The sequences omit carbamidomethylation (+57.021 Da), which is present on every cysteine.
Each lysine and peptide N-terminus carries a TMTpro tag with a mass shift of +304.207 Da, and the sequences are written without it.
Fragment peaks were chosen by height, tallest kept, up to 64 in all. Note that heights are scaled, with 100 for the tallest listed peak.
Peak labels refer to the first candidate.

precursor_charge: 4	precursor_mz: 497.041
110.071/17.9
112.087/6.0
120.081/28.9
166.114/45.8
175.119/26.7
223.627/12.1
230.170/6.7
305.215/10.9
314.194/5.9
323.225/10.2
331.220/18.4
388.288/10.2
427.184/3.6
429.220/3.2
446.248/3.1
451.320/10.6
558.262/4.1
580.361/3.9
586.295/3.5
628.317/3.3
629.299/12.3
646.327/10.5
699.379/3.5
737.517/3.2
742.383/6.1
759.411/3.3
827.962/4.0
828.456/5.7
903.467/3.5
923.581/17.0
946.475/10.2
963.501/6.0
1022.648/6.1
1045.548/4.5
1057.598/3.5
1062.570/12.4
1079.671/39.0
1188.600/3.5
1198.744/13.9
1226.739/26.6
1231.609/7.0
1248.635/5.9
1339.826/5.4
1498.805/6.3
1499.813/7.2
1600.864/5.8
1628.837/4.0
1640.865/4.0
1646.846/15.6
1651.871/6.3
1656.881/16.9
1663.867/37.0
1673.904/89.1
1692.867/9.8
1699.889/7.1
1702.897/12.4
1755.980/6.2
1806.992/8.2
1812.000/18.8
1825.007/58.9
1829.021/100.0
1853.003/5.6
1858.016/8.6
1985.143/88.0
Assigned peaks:
y1 +R: 175.119
y2 +R: 331.220
y2 2+: 166.114
y3 +D: 446.248
y3 2+: 223.627
y5 +AE: 646.327
y6 +L: 759.411
y8 +GF: 963.501
y9 +V: 1062.570
y11 +GE: 1248.635
b1 +K: 737.517
b3 +GE: 923.581
b4 +V: 1022.648
b5 +G: 1079.671
b6 +F: 1226.739
b7 +L: 1339.826
b10 2+ +AED: 827.962
y2-NH3: 314.194
y3-NH3: 429.220
y4-NH3: 558.262
y5-H2O: 628.317
y5-NH3: 629.299
y6-NH3: 742.383
y8-NH3: 946.475
y9-NH3: 1045.548
y11-NH3: 1231.609
a6: 1198.744
parent: 1985.143
imm R-NH3: 112.087
imm F: 120.081
cleaved tag: 305.215
Peptide candidates: {"KGEVGFLAEDRR": "very strong, 99%"}
Formula: C75[13C]14H147N21[15N]4O25
Calculated monoisotopic mass: 1984.1351 Da
Backbone bonds with an ion: 9 of 11
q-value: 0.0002
From protein: DNA-binding protein SMUBP-2 (Ighmbp2, Q9EQN5)
Protein's organism: Rattus norvegicus
Precursor neutral mass: 1984.135 Da

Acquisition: The sample was taken from Rattus norvegicus. Recorded for this sample: material: hippocampus; time: young adult (8 weeks old at start); tmt mix: ethanol gavage and water gavage rats; fraction: 6. Digestion was done with trypsin. The instrument used was Q Exactive HF.